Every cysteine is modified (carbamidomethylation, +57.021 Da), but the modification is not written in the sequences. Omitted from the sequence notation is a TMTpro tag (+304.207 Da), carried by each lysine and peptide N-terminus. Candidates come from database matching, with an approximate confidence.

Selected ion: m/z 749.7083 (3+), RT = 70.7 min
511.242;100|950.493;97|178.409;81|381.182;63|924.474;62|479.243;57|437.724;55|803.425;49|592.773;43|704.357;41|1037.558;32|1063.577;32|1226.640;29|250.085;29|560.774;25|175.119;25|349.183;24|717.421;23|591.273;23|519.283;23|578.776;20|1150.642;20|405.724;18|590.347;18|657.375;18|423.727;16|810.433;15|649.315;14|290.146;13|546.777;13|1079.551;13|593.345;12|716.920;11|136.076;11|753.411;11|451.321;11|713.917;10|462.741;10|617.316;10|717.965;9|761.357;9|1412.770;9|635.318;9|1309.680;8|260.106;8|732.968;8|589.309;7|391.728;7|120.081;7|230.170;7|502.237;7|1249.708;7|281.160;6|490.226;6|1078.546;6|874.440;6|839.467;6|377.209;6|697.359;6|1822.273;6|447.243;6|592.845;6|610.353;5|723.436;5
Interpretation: M(ox)HGDLM(ox)YLFVITAEDR, near certain, 99%
Chemical formula: C93[13C]7H156N22[15N]2O30S2
Calculated monoisotopic mass: 2246.1036 Da
Precursor error: -0.2 ppm
Intensity explained: 48%
Cleavages seen: 12 of 15
Protein: Clustered mitochondria protein homolog (CLUH, O75153)
Neutral mass: 2246.103 Da
Assigned peaks:
120.081: immonium F
136.076: immonium Y
175.119: y1
290.146: y2
381.182: b4^2
437.724: b5^2
490.226: y4
502.237: b6-18^2
511.242: b6^2
589.309: b2
591.273: y5
592.773: b7^2
649.315: b8^2
697.359: b4-64
704.357: y6
761.357: b4
803.425: y7
874.440: b5
950.493: y8
1063.577: y9
1226.640: y10
1309.680: y11-64

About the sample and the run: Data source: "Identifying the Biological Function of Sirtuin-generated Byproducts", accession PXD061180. Species sampled: Homo sapiens. Proteolysis was carried out with trypsin. Mass spectrometer: Orbitrap Fusion Lumos. Fragmentation method: HCD.